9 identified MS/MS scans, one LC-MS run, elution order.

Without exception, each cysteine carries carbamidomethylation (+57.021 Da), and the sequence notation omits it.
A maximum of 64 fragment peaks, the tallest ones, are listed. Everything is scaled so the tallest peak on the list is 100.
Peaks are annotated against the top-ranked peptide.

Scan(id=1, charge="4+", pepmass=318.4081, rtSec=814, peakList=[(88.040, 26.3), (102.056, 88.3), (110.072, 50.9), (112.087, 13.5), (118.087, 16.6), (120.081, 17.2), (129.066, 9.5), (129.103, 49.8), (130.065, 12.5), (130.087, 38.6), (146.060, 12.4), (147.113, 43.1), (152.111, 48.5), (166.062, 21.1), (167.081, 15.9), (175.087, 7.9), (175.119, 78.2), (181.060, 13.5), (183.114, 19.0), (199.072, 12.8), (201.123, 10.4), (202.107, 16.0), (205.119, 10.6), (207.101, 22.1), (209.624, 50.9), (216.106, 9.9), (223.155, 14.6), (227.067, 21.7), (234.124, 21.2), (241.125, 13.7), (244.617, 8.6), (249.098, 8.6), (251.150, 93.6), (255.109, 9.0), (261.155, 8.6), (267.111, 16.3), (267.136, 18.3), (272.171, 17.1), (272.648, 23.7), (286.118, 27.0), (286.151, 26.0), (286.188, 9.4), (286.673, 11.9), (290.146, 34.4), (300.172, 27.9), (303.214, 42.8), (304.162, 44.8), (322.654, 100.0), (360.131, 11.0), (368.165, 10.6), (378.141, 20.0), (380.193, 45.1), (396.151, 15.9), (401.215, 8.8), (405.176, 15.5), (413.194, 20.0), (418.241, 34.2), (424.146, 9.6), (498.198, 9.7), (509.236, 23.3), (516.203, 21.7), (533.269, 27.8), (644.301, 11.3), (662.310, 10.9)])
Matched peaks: 88.040 is D immonium, 102.056 is E immonium, 110.072 is H immonium, 112.087 is R-NH3 immonium, 129.103 is y1-H2O, 130.087 is y1-NH3, 147.113 is y1, 152.111 is y2²⁺, 209.624 is y3²⁺, 223.155 is a2, 249.098 is internal-HE-H2O, 251.150 is b2, 267.111 is internal-HE, 267.136 is y4²⁺, 286.188 is y2-NH3, 303.214 is y2, 322.654 is y5-H2O²⁺, 378.141 is internal-HEE-H2O, 380.193 is b3, 396.151 is internal-HEE, 401.215 is y3-NH3, 418.241 is y3, 509.236 is b4, 516.203 is internal-EDDR, 533.269 is y4, 644.301 is y5-H2O, 662.310 is y5
Top candidate: LHEEVEDDRK as its M+1 isotope - 0.99
Residues whose order the peaks leave open: L1-H2

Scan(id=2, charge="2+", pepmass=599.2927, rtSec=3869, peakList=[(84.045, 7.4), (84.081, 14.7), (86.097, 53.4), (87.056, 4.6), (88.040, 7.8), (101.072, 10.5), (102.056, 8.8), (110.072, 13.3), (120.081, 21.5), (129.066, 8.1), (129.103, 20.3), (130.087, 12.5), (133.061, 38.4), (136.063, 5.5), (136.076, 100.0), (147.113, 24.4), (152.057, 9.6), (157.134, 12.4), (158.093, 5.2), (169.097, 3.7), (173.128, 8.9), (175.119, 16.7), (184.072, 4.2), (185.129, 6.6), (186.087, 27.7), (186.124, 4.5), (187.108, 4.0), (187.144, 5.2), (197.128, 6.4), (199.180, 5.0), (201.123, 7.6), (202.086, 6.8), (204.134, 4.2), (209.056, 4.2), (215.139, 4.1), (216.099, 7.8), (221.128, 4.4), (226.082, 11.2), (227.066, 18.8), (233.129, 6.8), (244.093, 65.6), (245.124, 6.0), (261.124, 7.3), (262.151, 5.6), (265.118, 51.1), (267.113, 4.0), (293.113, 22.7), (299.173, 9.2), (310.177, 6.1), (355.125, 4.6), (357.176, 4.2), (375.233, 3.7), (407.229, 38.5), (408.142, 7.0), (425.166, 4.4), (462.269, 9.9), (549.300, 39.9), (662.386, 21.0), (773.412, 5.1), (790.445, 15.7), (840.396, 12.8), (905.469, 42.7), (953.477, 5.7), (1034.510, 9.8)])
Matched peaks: 84.045 is Q-NH3 immonium, 84.081 is K-NH3 immonium, 86.097 is L/I immonium, 88.040 is a1, 101.072 is Q immonium, 129.103 is y1-H2O, 130.087 is y1-NH3, 136.076 is Y immonium, 147.113 is y1, 216.099 is a2, 226.082 is b2-H2O, 227.066 is b2-NH3, 244.093 is b2, 299.173 is internal-QIG, 310.177 is y2, 357.176 is b3, 407.229 is y3, 840.396 is y8, 953.477 is y9
Top candidate: DQIGSSAMPYK as its M+1 isotope - 0.90
Residues whose order the peaks leave open: D1-Q2, G4-M8

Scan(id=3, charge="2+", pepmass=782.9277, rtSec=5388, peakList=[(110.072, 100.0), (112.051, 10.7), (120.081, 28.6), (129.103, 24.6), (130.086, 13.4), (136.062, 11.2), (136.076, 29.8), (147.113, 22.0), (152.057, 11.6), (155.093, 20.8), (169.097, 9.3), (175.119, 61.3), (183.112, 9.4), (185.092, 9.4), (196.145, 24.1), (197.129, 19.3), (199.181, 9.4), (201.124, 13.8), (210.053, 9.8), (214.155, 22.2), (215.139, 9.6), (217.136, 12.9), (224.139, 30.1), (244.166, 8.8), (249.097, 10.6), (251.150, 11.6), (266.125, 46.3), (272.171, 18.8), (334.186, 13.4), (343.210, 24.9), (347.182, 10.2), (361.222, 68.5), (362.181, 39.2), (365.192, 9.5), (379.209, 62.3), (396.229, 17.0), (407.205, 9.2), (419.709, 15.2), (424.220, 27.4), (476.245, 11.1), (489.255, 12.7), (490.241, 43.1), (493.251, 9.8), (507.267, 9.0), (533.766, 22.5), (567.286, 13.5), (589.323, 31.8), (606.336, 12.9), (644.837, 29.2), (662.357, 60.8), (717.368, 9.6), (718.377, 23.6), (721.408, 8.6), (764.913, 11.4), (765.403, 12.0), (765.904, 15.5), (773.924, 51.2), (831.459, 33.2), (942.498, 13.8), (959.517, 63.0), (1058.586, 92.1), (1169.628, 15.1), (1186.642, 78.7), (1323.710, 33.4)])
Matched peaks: 110.072 is H immonium, 175.119 is y1, 214.155 is a2, 224.139 is b2-H2O, 251.150 is internal-LH, 266.125 is internal-HQ, 343.210 is y3-H2O, 361.222 is y3, 362.181 is b3-NH3, 365.192 is internal-HQV, 379.209 is b3, 476.245 is y4, 489.255 is b4-H2O, 490.241 is b4-NH3, 493.251 is internal-HQVQ, 507.267 is b4, 589.323 is y5, 606.336 is b5, 662.357 is y11²⁺, 717.368 is b6-NH3, 718.377 is y6, 773.924 is parent-H2O²⁺, 831.459 is y7, 942.498 is y8-NH3, 959.517 is y8, 1058.586 is y9, 1169.628 is y10-NH3, 1186.642 is y10, 1323.710 is y11
Top candidate: QLHQVQLELDSVR - 0.99
Residues whose order the peaks leave open: Q1-L2, S11-V12

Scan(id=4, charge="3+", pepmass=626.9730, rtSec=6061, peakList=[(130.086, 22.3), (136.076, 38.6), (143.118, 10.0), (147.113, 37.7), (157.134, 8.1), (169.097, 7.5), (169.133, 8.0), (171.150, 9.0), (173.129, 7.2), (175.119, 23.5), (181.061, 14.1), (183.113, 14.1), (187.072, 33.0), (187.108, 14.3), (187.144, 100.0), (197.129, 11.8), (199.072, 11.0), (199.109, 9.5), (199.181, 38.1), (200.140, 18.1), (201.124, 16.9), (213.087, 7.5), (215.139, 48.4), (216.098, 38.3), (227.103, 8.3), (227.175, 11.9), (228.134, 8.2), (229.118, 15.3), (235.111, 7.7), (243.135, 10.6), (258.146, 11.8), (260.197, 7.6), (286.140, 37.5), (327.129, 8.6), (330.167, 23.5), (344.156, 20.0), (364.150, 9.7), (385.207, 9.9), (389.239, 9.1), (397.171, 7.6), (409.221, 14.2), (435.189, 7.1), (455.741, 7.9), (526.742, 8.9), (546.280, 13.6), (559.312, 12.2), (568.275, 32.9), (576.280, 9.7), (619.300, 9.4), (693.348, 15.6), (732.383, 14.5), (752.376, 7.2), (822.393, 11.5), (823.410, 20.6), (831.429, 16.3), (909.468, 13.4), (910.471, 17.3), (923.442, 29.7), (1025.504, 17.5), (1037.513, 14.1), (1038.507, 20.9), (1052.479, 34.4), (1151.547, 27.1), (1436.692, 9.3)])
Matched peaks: 136.076 is Y immonium, 175.119 is y1, 199.072 is b2-NH3, 216.098 is b2, 286.140 is internal-VGE, 327.129 is b3-NH3, 330.167 is internal-VET, 344.156 is b3, 385.207 is internal-VGEV, 409.221 is y3, 526.742 is y8²⁺, 546.280 is y4, 576.280 is y9²⁺, 693.348 is y5, 822.393 is y6, 823.410 is y14-H2O²⁺, 923.442 is y7, 1052.479 is y8, 1151.547 is y9, 1436.692 is y12
Top candidate: SQQVGEVVETEFHAYR - 0.99
Residues whose order the peaks leave open: S1-Q2, G5-V7, A14-Y15

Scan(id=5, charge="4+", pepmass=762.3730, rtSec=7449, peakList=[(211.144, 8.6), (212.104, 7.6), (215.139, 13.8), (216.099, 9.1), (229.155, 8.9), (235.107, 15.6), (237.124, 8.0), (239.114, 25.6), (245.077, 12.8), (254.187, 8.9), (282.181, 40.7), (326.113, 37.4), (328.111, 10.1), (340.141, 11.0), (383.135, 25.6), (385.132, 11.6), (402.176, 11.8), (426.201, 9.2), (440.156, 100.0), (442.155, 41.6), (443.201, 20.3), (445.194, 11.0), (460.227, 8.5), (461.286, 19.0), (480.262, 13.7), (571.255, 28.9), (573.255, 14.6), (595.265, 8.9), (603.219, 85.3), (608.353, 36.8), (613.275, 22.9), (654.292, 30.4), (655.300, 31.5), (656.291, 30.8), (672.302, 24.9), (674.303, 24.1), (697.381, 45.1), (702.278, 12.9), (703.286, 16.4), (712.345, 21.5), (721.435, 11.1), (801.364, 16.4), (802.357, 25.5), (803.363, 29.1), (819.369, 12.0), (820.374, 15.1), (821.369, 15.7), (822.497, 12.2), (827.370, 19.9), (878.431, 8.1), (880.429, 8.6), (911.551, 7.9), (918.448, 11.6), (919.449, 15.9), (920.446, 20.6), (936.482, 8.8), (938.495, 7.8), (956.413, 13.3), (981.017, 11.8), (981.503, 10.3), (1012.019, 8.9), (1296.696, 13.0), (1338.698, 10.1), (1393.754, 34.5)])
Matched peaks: 212.104 is internal-PGG, 239.114 is b2, 402.176 is b3, 426.201 is internal-PGGVD, 461.286 is y4, 595.265 is b6-H2O, 608.353 is y5, 613.275 is b6, 697.381 is y12²⁺, 712.345 is b7, 721.435 is y6, 822.497 is y7, 827.370 is b8, 956.413 is b9, 981.017 is y17²⁺, 1296.696 is y11, 1393.754 is y12
Top candidate: HTYPGGVDEETIESHPPTFETLFGTRK as its M+1 isotope - 0.99
Residues whose order the peaks leave open: H1-T2, P4-G6, T11-H15, P17-E20, G24-K27

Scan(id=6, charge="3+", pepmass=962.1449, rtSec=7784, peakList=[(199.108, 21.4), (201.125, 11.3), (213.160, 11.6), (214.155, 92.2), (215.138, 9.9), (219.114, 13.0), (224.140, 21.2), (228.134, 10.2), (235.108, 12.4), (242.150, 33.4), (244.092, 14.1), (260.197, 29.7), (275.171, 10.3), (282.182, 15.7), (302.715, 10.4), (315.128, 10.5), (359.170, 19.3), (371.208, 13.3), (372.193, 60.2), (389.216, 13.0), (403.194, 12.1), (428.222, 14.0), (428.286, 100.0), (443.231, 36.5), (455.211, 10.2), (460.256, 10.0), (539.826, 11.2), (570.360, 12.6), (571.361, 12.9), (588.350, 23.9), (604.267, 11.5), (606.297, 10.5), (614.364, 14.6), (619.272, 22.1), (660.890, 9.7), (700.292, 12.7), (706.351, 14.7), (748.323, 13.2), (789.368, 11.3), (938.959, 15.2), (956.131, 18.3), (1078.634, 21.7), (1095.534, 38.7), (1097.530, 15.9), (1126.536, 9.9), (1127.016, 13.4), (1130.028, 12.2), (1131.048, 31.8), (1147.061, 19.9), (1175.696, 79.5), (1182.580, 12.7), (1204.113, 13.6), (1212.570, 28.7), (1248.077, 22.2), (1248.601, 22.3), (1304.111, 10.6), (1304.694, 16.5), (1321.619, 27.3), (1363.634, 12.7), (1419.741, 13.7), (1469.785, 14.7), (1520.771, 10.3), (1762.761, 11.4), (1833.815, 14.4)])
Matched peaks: 201.125 is internal-VT, 214.155 is a2, 219.114 is internal-FA, 224.140 is b2-H2O, 235.108 is internal-AY, 242.150 is b2, 260.197 is y2, 282.182 is internal-PAL, 371.208 is b3-H2O, 372.193 is b3-NH3, 389.216 is b3, 428.286 is y4, 443.231 is b4-NH3, 460.256 is b4, 606.297 is b5-NH3, 614.364 is y5, 938.959 is y15²⁺, 956.131 is parent-NH3³⁺, 1095.534 is y18²⁺, 1126.536 is b19-H2O²⁺, 1127.016 is b19-NH3²⁺, 1131.048 is y19²⁺, 1212.570 is y20²⁺, 1248.077 is y21²⁺, 1304.111 is b22-NH3²⁺, 1321.619 is y22²⁺, 1469.785 is y12
Top candidate: QIFAYAGQQYEDNRVTQEQWPALK as its M+1 isotope - 0.90
Residues whose order the peaks leave open: Q1-I2, G7-Q9, Y10-D12, N13-Q19, P21-A22, L23-K24

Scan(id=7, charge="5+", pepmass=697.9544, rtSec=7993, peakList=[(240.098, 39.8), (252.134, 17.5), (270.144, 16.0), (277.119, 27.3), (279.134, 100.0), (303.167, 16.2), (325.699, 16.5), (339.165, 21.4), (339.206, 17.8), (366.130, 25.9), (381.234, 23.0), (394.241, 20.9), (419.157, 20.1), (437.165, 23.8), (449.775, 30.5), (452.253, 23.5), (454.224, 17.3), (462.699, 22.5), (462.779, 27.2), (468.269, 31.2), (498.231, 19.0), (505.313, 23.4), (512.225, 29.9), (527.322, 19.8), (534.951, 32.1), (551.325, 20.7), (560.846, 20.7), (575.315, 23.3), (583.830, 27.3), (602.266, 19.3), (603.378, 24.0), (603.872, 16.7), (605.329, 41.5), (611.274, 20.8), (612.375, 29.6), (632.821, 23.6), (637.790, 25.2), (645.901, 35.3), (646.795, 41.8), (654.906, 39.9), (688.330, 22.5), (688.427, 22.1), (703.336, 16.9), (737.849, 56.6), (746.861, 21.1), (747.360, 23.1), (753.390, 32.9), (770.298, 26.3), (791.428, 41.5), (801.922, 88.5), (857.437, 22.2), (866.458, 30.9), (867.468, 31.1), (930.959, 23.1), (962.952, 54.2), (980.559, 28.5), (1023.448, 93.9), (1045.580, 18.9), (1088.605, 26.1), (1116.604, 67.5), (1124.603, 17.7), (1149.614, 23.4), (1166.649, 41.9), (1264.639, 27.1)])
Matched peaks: 252.134 is internal-PTA-H2O, 270.144 is internal-PTA, 277.119 is internal-FE, 303.167 is y5²⁺, 339.206 is internal-PLQ, 452.253 is internal-PGVPT, 462.699 is b8²⁺, 468.269 is y4, 498.231 is b14³⁺, 512.225 is b9²⁺, 534.951 is y15³⁺, 575.315 is y11²⁺, 602.266 is b11-H2O²⁺, 605.329 is y5, 611.274 is b11²⁺, 632.821 is y12²⁺, 637.790 is b12-H2O²⁺, 646.795 is b12²⁺, 688.330 is y13-NH3²⁺, 703.336 is b13²⁺, 737.849 is b14-H2O²⁺, 746.861 is b14²⁺, 747.360 is b14²⁺ 13C, 753.390 is y14²⁺, 770.298 is b6, 791.428 is y7, 801.922 is y15²⁺, 857.437 is y16-H2O²⁺, 866.458 is y16²⁺, 930.959 is y17-H2O²⁺, 1023.448 is b9, 1149.614 is y11, 1264.639 is y12
Top candidate: MHSYHNPGVPTALSIFEPLQDGSTISVHGHVR as its M+2 isotope - 0.90
Residues whose order the peaks leave open: M1-N6, P7-G8, P10-T11, I15-F16, L19-Q20, G22-I25, S26-V27, G29-R32

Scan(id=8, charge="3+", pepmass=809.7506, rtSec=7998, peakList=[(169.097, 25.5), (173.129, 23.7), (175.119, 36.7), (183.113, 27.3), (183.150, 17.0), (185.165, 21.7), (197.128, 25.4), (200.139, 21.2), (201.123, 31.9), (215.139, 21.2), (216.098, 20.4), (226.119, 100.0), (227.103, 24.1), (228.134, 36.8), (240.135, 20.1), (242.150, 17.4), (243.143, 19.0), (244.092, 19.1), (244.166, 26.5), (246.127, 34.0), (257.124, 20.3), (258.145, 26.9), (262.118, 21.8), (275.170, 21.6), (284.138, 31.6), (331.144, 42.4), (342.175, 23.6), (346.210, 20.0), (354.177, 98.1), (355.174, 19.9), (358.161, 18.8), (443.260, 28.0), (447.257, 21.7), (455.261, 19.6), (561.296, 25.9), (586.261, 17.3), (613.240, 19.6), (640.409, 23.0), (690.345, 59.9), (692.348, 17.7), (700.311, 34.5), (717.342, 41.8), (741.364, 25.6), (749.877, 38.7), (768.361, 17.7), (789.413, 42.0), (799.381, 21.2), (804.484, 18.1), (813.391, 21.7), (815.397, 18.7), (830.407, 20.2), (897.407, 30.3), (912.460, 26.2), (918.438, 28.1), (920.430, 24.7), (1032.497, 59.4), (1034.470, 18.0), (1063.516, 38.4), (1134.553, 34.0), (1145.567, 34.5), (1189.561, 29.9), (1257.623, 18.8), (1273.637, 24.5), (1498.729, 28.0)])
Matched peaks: 200.139 is a2, 228.134 is b2, 258.145 is y2-NH3, 275.170 is y2, 342.175 is b3, 346.210 is y3, 354.177 is internal-PQQ, 358.161 is internal-EVE, 447.257 is y4, 561.296 is y5, 586.261 is b5-NH3, 690.345 is y6, 692.348 is y12-H2O²⁺, 700.311 is b6-NH3, 717.342 is b6, 741.364 is y13-NH3²⁺, 749.877 is y13²⁺, 789.413 is y7, 813.391 is b7-NH3, 830.407 is b7, 912.460 is b8-NH3, 918.438 is y8, 1032.497 is y9, 1145.567 is y10, 1273.637 is y11, 1498.729 is y13
Top candidate: LNNFNNIVPQQLNEVENTAQK - 0.99
Residues whose order the peaks leave open: L1-N2, F4-N6, P9-Q10, Q20-K21

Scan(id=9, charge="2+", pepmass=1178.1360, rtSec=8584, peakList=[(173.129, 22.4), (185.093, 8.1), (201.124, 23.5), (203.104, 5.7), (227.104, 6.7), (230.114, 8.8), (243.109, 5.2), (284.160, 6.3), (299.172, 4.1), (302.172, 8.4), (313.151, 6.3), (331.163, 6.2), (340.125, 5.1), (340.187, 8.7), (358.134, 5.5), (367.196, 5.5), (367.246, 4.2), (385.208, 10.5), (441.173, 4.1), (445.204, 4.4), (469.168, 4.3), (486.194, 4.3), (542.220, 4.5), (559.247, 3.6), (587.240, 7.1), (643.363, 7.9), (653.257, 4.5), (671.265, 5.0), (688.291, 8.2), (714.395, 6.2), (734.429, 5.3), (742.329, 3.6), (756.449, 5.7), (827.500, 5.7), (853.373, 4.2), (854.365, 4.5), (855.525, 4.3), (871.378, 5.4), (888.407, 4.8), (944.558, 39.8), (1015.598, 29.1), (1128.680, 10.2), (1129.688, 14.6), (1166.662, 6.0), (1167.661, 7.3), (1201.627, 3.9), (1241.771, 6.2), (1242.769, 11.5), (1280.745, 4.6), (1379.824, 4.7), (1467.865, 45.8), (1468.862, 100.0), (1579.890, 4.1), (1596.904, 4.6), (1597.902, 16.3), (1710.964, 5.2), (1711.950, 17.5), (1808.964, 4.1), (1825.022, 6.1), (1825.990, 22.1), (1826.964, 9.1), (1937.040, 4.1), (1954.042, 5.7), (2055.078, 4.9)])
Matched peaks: 173.129 is a2, 201.124 is b2, 284.160 is b3-H2O, 302.172 is b3, 313.151 is internal-TTQ-H2O, 331.163 is internal-TTQ, 340.125 is internal-NNE-H2O, 340.187 is internal-PEL, 358.134 is internal-NNE, 367.246 is internal-PLR, 385.208 is b4-H2O, 445.204 is internal-TTQN, 486.194 is internal-QNNE, 643.363 is internal-PLRFE, 734.429 is y6, 871.378 is b8-NH3, 888.407 is b8, 944.558 is y8, 1015.598 is y9, 1128.680 is y10, 1241.771 is y11, 1467.865 is y13, 1579.890 is y14-NH3, 1596.904 is y14
Top candidate: TVTTQNNEPELLAPLRFEIVA - 0.99
Residues whose order the peaks leave open: T1-V2, T4-N7, P9-E10, P14-L15, R16-A21

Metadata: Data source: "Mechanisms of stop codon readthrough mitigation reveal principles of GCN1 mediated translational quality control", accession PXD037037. The study's record names Caenorhabditis elegans and Homo sapiens. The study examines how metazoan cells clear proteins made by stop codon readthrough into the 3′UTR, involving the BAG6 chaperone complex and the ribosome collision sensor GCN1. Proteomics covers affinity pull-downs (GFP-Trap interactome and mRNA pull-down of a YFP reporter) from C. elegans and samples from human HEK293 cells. The protease here was trypsin. Precursors were fragmented using HCD; instrument: Q Exactive HF.